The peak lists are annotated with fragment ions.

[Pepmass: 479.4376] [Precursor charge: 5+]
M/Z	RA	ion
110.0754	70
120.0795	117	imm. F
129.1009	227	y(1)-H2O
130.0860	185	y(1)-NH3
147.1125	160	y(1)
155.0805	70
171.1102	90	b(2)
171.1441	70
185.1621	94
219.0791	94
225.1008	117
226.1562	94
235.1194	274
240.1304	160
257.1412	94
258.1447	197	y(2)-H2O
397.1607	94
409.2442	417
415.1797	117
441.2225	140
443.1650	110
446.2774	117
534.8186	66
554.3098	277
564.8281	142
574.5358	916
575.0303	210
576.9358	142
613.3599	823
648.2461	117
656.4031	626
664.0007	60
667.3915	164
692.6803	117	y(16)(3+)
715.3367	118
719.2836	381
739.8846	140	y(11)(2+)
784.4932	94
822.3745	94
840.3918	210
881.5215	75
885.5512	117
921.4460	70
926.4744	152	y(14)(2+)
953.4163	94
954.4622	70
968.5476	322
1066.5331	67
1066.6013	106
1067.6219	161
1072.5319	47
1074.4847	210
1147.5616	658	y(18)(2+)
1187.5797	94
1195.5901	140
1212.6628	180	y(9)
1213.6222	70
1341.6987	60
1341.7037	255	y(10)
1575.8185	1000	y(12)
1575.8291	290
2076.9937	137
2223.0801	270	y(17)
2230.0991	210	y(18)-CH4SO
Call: VAM(+15.99)SHFEPHEYIRYDLLEK (0.99)
Mods: oxidation on M3; Share of listed intensity explained: 31%; Backbone bonds with an ion: 9 of 18; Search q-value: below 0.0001

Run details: Sample species: Sus scrofa domesticus. Sperm pellets extracted in urea/thiourea/CHAPS buffer, cleaned by 1D SDS-PAGE, in-gel trypsin digestion; nanoLC C18 180 min gradient on TripleTOF 5600, data-dependent acquisition for the spectral library and SWATH for quantification. Sample conditions: material: spermatozoa. Proteolysis: trypsin. Spectra from TripleTOF 5600.